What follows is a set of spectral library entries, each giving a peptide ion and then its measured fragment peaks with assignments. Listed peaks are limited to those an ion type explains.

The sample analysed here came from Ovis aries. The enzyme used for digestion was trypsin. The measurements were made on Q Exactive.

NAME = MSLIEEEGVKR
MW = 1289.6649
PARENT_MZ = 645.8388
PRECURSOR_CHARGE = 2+
102.056,5 = E immonium
104.053,6 = M immonium
112.087,12 = R-NH3 immonium
157.108,7 = y1-H2O
158.093,17 = y1-NH3
175.119,100 = y1
201.069,5 = b2-H2O
219.080,6 = b2
314.154,17 = b3-H2O
588.342,6 = y5
717.393,11 = y6
846.435,38 = y7
959.532,12 = y8
$$$$
How sure: 0.99

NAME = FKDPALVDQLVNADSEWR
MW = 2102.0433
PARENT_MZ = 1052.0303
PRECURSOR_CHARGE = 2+
175.119,23 = y1
282.182,6 = internal PAL
284.123,25 = internal DPA
391.196,21 = b3
397.208,7 = internal DPAL
496.277,7 = internal PALVD
577.271,40 = y4
672.377,7 = b6
877.386,27 = y7
976.445,34 = y8
1200.551,8 = y10-NH3
1217.598,40 = y10
1315.581,7 = y11-NH3
1332.624,100 = y11
1431.688,28 = y12
1544.781,22 = y13
1712.866,26 = y15
$$$$
How sure: 0.99